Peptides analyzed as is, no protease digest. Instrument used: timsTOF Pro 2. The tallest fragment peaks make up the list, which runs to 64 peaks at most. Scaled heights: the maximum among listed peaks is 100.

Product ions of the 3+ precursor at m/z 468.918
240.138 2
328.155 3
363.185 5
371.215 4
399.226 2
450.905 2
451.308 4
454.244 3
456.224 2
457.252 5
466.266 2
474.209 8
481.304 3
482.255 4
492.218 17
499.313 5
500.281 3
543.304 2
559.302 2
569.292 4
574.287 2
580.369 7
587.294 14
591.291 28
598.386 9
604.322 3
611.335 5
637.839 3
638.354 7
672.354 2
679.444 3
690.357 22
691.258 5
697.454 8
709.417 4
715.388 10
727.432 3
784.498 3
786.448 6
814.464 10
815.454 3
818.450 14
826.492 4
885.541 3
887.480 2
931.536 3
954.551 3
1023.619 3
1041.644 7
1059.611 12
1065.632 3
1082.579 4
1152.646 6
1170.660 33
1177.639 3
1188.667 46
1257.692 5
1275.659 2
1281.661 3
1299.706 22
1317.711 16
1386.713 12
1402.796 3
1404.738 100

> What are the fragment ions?
y3: 363.19
y4: 492.22
y5: 591.29
y6: 690.36
y7: 818.45
y8: 931.54
y8^2: 466.27
y9: 1059.61
y10: 1188.67
y11: 1317.71
b4: 474.21
b5: 587.29
b6: 715.39
b7: 814.46
b10: 1170.66
b11: 1257.69
y6-H2O: 672.35
y11-H2O: 1299.71
b5-H2O: 569.29
b7-NH3^2: 399.23
b10-H2O: 1152.65
a5: 559.30
parent: 1404.74
internal EKIK: 499.31
b7 isotope: 815.45

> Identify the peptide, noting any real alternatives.
- SEEKIKVVEKSE (very high, 99%)

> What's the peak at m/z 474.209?
The peak at m/z 474.209 belongs to b4, i.e. the first 4 residues (SEEK), charge 1+.

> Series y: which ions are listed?
y3, y4, y5, y6, y7, y8, y9, y10 and y11.

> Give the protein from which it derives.
Neurofilament heavy polypeptide (Nefh, P16884), residues 436 to 447.

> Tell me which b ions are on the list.
b4, b5, b6, b7, b10 and b11.